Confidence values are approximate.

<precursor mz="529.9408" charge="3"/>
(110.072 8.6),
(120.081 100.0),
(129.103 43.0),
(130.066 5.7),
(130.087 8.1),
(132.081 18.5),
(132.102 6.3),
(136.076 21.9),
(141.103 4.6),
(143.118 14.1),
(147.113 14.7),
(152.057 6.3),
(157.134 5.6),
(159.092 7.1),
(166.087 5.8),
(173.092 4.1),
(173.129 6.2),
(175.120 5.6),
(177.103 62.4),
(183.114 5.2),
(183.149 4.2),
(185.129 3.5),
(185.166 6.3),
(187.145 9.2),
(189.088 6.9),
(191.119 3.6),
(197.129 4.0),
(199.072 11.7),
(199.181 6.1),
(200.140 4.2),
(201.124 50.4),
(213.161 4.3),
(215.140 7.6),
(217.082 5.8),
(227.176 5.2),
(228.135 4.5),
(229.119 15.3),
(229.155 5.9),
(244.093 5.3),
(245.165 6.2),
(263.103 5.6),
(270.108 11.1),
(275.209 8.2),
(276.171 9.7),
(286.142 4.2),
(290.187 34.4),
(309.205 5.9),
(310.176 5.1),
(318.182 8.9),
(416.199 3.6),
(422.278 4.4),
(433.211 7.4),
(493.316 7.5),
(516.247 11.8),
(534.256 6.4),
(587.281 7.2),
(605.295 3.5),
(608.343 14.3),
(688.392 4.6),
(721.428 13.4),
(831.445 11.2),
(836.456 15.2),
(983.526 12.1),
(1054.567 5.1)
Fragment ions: 147.113 is y1, 275.209 is y2, 422.278 is y3, 493.316 is y4, 608.343 is y5, 721.428 is y6, 836.456 is y7, 983.526 is y8, 1054.567 is y9, 318.182 is b2, 433.211 is b3, 534.256 is b4, 605.295 is b5, 129.103 is y1-H2O, 130.087 is y1-NH3, 516.247 is b4-H2O, 587.281 is b5-H2O, 177.103 is a1, 290.187 is a2, 173.092 is int(TA), 189.088 is int(DT-CO), 199.072 is int(DT-H2O), 201.124 is int(LD-CO), 217.082 is int(DT), 229.119 is int(LD), 263.103 is int(FD), 276.171 is int(FK), 120.081 is imm F
Call: (cam)-FLDTAFDLDAFKK (moderate, 75%)

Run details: This sample is of Mus musculus origin. Sample conditions: strain: NOD; material: pancreatic islets. Proteolysis: trypsin. The measurements were made on timsTOF. Processing: isotope clusters collapsed and converted to charge 1; other peaks left as measured.